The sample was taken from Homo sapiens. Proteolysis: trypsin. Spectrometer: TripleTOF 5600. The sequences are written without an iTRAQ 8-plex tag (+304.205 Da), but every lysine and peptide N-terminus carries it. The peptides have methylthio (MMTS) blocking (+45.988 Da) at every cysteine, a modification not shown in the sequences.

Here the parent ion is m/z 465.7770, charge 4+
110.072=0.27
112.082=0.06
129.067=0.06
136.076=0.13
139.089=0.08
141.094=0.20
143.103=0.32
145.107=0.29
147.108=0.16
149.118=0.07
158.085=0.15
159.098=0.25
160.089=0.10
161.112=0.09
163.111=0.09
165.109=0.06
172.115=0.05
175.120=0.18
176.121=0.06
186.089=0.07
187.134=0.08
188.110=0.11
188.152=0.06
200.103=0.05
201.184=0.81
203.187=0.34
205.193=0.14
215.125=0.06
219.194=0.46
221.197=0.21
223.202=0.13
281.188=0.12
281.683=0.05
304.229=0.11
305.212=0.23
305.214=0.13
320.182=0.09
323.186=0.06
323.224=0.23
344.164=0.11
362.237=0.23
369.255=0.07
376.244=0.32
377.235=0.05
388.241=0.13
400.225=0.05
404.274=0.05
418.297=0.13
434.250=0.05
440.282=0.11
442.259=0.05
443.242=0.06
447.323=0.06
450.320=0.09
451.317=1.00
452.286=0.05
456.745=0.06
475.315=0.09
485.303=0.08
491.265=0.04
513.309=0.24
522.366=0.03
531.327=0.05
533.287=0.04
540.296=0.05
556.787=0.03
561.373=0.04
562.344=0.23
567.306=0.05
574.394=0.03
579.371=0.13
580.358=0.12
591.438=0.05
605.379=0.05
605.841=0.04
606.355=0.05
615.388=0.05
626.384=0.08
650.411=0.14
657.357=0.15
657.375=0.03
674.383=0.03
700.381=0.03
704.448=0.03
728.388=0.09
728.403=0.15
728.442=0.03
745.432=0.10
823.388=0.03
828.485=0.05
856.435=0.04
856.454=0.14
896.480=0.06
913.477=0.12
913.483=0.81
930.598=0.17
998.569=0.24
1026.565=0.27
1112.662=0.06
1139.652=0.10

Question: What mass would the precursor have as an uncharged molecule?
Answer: The m/z less the proton mass (1.00728), all multiplied by 4, is 1859.079 Da.

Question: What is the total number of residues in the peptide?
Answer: It has 13 residues.

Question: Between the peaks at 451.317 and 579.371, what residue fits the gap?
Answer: The gap equals 128.054 and corresponds to glutamine (Q), which has a residue mass of 128.059.

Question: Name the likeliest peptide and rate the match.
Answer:
1. AHSGAQGLLAAQK (99%)

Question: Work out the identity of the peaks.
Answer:
- y1, 451.32
- y2, 579.37
- y3, 650.41
- b1, 376.24
- b2, 513.31
- b4, 657.36
- b5, 728.40
- b6, 856.45
- b7, 913.48
- b8, 1026.57
- b9, 1139.65
- b10++, 605.84
- y2-NH3, 562.34
- y2-NH3++, 281.68
- y6-NH3, 930.60
- b4-H2O++, 320.18
- a8, 998.57
- imm H, 110.07
- whole tag, 305.21